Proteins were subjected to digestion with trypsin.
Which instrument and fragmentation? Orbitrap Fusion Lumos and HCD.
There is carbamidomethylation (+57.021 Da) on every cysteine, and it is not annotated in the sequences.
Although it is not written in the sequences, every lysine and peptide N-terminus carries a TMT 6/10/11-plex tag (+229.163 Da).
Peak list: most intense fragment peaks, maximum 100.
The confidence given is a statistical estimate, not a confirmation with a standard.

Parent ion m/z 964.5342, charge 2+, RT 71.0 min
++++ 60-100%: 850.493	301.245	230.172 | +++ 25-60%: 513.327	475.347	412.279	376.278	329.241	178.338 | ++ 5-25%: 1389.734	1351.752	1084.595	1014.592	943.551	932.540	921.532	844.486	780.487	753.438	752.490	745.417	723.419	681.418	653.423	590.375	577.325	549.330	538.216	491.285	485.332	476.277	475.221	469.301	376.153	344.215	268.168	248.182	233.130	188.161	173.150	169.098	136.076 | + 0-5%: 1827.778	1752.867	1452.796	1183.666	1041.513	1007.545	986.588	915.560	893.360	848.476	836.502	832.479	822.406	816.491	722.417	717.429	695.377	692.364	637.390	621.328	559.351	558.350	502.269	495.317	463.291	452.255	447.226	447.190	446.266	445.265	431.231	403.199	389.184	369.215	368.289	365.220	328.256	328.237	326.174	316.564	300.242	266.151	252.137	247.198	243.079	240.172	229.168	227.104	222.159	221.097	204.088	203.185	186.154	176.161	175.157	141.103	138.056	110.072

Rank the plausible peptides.
VM[Oxidation]TPAVYAPYDVK
Est. probability: 99%
Other contenders: -

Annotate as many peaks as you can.
Imm-Y 136.076
int(PA-CO) 141.103
int(PA) 169.098
intact tag 230.172
int(PAV) 268.168
a1 301.245
b1 329.241
int(TPAV) 369.215
int(PYD) 376.153
y1 376.278
b2-CH4SO 412.279
int(PAVY) 431.231
int(APYD) 447.190
int(PYDV) 475.221
y2 475.347
b2 476.277
int(PAVYA) 502.269
b3-CH4SO 513.327
a3 549.330
b3 577.325
y3 590.375
b5-CH4SO 681.418
b5 745.417
y4 753.438
b6-CH4SO 780.487
a6 816.491
y5-H2O 832.479
b6 844.486
y5 850.493
y6 921.532
precursor-CH4SO 2+ 932.540
b7-CH4SO 943.551
b7 1007.545
b8-CH4SO 1014.592
y7 1084.595
y8 1183.666
y10 1351.752
b11-CH4SO 1389.734
y11 1452.796